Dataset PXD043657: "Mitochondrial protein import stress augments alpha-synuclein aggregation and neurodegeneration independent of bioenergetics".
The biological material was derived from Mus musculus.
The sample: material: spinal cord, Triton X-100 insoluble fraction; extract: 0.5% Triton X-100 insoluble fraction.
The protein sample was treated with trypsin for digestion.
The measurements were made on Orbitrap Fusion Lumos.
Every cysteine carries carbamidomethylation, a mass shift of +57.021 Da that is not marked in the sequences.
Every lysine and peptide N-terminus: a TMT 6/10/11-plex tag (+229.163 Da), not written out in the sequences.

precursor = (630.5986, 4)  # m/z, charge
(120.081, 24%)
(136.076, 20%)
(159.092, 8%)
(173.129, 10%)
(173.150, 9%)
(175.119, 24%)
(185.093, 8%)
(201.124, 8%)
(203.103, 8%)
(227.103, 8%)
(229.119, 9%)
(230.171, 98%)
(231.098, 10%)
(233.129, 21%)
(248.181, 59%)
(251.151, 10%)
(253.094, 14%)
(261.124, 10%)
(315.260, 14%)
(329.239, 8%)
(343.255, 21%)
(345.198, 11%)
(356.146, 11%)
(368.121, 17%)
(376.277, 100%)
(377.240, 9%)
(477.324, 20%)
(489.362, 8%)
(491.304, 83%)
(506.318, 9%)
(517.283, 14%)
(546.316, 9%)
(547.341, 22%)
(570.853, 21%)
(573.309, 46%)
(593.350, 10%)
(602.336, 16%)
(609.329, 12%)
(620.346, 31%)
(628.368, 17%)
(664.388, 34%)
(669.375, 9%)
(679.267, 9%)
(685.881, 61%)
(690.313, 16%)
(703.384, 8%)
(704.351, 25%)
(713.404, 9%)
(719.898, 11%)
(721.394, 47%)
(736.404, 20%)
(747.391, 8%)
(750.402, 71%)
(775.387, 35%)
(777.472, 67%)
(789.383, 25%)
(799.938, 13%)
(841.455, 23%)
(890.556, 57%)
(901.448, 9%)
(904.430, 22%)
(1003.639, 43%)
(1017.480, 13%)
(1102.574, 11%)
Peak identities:
376.277  y1 +K
491.304  y2 +D
620.346  y3 +E
721.394  y4 +T
343.255  b1 +I
506.318  b2 +Y
593.350  b3 +S
664.388  b4 +A
777.472  b5 +L
890.556  b6 +I
1003.639  b7 +L
570.853  b8^2+ +H
628.368  b9^2+ +D
685.881  b10^2+ +D
750.402  b11^2+ +E
799.938  b12^2+ +V
602.336  y3-H2O
703.384  y4-H2O
841.455  b13-H2O^2+
315.260  a1
173.129  VT-CO internal
201.124  VT internal
203.103  TE-CO internal
229.119  EV internal
231.098  TE internal
251.151  LH internal
253.094  HD internal
368.121  HDD internal
136.076  immonium Y
230.171  intact tag
Potential peptides:
1) IYSALILHDDEVTVTEDK: 0.99
Modified residues: only the fixed ones; Theoretical neutral mass: 2518.3572 Da; Explained intensity: 63%; Bond coverage: 16 of 17; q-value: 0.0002; Source protein: Large ribosomal subunit protein P1 (Rplp1, P47955); Protein positions: 10-27; Order taken from the database: T13-V14